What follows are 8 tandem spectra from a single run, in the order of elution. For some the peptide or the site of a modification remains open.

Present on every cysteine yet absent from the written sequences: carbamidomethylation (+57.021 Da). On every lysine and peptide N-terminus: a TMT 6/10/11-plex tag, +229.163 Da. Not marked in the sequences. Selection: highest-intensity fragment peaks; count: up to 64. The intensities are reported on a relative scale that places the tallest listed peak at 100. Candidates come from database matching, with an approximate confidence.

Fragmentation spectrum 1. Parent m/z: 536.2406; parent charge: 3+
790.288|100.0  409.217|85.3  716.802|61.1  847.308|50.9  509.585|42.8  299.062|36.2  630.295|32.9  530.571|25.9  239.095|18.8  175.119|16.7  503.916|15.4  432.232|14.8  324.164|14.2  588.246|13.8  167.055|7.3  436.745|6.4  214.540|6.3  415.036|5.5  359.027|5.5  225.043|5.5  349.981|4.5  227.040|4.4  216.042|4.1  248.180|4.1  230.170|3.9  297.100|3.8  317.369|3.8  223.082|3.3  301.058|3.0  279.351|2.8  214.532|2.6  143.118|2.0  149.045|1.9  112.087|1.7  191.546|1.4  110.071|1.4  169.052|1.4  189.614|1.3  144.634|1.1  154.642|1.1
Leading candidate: SDY[Phospho]DGIGSRGDR 90%
Peak assignments: imm(R-NH3) = 112.087 | y1 = 175.119 | imm(Y(ph)) = 216.042 | cleaved tag = 230.170 | y6 2+ = 324.164 | y8 2+ = 409.217 | b2 = 432.232 | precursor-NH3 3+ = 530.571 | y10 2+ = 588.246 | y6-NH3 = 630.295 | b11 2+ = 716.802 | b4 = 790.288 | b5 = 847.308

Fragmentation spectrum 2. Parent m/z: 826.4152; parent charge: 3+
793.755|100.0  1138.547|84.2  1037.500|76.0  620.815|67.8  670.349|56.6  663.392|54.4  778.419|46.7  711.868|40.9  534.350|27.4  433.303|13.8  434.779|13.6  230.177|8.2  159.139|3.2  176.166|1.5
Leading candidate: SKGHY[Phospho]EVTGSDDETGK 98%
Peak assignments: y2 = 433.303 | b4 2+ = 434.779 | y3 = 534.350 | b6 2+ = 620.815 | y4 = 663.392 | b7 2+ = 670.349 | b8-H2O 2+ = 711.868 | y5 = 778.419 | precursor-H3PO4 3+ = 793.755 | y8 = 1037.500 | y9 = 1138.547

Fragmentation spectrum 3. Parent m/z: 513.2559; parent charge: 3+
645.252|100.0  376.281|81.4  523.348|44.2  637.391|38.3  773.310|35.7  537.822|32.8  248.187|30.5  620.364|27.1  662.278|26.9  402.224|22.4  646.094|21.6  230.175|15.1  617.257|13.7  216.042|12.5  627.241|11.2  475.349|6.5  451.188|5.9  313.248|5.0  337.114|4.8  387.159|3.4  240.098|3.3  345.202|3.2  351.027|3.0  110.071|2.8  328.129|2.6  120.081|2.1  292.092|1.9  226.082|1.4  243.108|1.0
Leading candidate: DGY[Phospho]QQNFK 99%
Peak assignments: imm(F) = 120.081 | imm(Y(ph)) = 216.042 | int(QN) = 243.108 | b1 = 345.202 | y1 = 376.281 | b2 = 402.224 | y2 = 523.348 | a3 = 617.257 | y3-NH3 = 620.364 | b3-H2O = 627.241 | y3 = 637.391 | b3 = 645.252 | b4 = 773.310

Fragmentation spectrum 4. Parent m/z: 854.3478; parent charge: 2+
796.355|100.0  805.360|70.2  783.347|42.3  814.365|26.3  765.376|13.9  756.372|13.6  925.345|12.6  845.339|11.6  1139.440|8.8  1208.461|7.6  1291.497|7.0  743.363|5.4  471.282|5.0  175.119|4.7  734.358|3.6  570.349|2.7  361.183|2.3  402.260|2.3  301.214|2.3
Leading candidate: ATS[Phospho]VDY[Phospho]SSFADR 95%
Peak assignments: y1 = 175.119 | y3 = 361.183 | b4-H3PO4 = 570.349 | b5 = 783.347 | precursor-H3PO4 2+ = 805.360 | precursor-H2O 2+ = 845.339 | y7 = 925.345 | y9 = 1139.440 | y10-H3PO4 = 1208.461

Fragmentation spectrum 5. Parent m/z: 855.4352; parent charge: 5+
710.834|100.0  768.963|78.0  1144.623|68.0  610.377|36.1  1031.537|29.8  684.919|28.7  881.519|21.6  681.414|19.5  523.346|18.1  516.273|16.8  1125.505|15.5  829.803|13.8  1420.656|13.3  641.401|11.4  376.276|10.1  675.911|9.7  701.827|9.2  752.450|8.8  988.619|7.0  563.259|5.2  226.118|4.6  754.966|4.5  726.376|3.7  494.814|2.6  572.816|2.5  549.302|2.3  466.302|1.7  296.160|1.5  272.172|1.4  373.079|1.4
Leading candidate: AKTQTPPVSPAPQPTEERLPSS[Phospho]PVY[Phospho]EDAASFK 55%; or AKTQTPPVSPAPQPTEERLPS[Phospho]SPVY[Phospho]EDAASFK 15%; or AKTQTPPVSPAPQPT[Phospho]EERLPSSPVY[Phospho]EDAASFK 10%; or AKTQTPPVSPAPQPTEERLPS[Phospho]S[Phospho]PVYEDAASFK 5%; or something else 15%
Same sequence; the site is what is uncertain.
Peak assignments under the best match: int(PQ) = 226.118 | int(TPP) = 296.160 | int(Y[Phospho]E) = 373.079 | y1 = 376.276 | b5 2+ = 494.814 | y2 = 523.346 | int(PPVSPA) = 549.302 | y3 = 610.377 | b8 2+ = 641.401 | b9-H2O 2+ = 675.911 | y4 = 681.414 | b9 2+ = 684.919 | int(PTEERL) = 726.376 | y5 = 752.450 | b11 2+ = 768.963 | b19 3+ = 829.803 | b13 2+ = 881.519 | b5 = 988.619

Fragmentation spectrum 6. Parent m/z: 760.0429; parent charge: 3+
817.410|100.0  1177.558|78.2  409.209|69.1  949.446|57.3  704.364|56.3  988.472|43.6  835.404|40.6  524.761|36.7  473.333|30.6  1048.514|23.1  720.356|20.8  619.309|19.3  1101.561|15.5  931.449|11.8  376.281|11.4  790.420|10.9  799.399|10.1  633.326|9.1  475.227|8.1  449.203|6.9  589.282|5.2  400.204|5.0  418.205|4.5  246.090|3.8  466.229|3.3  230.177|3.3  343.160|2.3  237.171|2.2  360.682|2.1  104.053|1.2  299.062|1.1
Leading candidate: MTNGAMNVEIGNPTY[Phospho]K 99%
Peak assignments: imm(M) = 104.053 | int(MN) = 246.090 | int(NVE) = 343.160 | y3 2+ = 360.682 | y1 = 376.281 | y4-H2O 2+ = 400.204 | y4 2+ = 409.209 | y5 2+ = 466.229 | y2 = 619.309 | b4 = 633.326 | b5 = 704.364 | y3 = 720.356 | y4-H2O = 799.399 | y4 = 817.410 | b6 = 835.404 | y5 = 931.449 | b7 = 949.446 | y6 = 988.472 | b8 = 1048.514 | y7 = 1101.561 | b9 = 1177.558

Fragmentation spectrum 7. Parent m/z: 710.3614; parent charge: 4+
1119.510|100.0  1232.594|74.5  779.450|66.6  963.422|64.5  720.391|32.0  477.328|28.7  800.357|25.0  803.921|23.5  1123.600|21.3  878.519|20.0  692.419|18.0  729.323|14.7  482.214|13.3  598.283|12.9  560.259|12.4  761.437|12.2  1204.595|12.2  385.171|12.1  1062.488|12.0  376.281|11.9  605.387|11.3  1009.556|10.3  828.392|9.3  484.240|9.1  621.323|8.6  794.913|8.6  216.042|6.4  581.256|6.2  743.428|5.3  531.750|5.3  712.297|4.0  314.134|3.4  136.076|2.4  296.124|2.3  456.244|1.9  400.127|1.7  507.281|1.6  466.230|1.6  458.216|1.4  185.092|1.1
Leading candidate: NYGGVY[Phospho]VGLPSEAVNMVSSQTK 98%
Peak assignments: imm(Y) = 136.076 | int(PS) = 185.092 | imm(Y(ph)) = 216.042 | int(PSE-H2O) = 296.124 | int(PSE) = 314.134 | y1 = 376.281 | int(PSEA) = 385.171 | int(GVY[Phospho]) = 400.127 | y2 = 477.328 | int(PSEAV) = 484.240 | b2 = 507.281 | int(PSEAVN) = 598.283 | y3 = 605.387 | b4 = 621.323 | y4 = 692.419 | b5 = 720.391 | y5-H2O = 761.437 | y5 = 779.450 | y13-H2O 2+ = 794.913 | y13 2+ = 803.921 | y6 = 878.519 | b6 = 963.422 | y7 = 1009.556 | b7 = 1062.488 | b8 = 1119.510 | y8 = 1123.600 | a9 = 1204.595 | b9 = 1232.594

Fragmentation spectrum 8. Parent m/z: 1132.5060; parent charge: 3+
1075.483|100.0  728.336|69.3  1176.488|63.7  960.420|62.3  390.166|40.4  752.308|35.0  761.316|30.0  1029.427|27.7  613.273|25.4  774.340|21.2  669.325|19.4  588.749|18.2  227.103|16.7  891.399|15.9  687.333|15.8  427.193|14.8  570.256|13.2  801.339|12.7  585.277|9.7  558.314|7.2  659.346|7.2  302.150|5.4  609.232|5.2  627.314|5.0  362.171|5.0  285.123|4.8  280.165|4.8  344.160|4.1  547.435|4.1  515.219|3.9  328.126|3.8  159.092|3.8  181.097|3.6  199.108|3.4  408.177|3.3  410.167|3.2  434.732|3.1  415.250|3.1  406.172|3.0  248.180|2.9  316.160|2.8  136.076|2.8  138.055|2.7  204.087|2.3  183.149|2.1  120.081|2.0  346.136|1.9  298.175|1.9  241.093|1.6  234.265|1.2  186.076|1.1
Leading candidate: EAQY[Phospho]NNFSGNSLPEYPTVPSYPGSGQWP 90%
Peak assignments: imm(F) = 120.081 | imm(Y) = 136.076 | imm(W) = 159.092 | int(PT-H2O) = 181.097 | int(PT) = 199.108 | int(PE) = 227.103 | int(SLP-H2O) = 280.165 | int(SLP) = 298.175 | y2 = 302.150 | int(YPT-H2O) = 344.160 | int(SGNS) = 346.136 | int(YPT) = 362.171 | int(PEY) = 390.166 | int(NFSG) = 406.172 | int(PGSGQ) = 427.193 | b3 = 558.314 | y6-H2O = 613.273 | int(PEYPTV) = 687.333 | y7 = 728.336 | b4 = 801.339 | y8 = 891.399 | y9-H2O = 960.420 | b6 = 1029.427 | y10 = 1075.483 | b7 = 1176.488

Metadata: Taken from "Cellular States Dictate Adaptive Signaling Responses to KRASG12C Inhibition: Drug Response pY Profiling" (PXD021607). The sample was prepared from Homo sapiens. The study asks how KRAS G12C mutant lung cancer cell lines adapt their signaling after short-term treatment with the covalent KRAS G12C inhibitor ARS-1620. Phosphotyrosine peptides from untreated and treated cell lines were enriched, TMT-multiplexed and profiled to compare signaling between epithelial and mesenchymal subtypes. Recorded for this sample: material: KRAS G12C lung cancer cell lines; genotype: KRAS G12C; extract: phosphotyrosine peptide enrichment (anti-pY-1000 and IMAC). The proteins had been digested by trypsin. Note that the instrument was Q Exactive.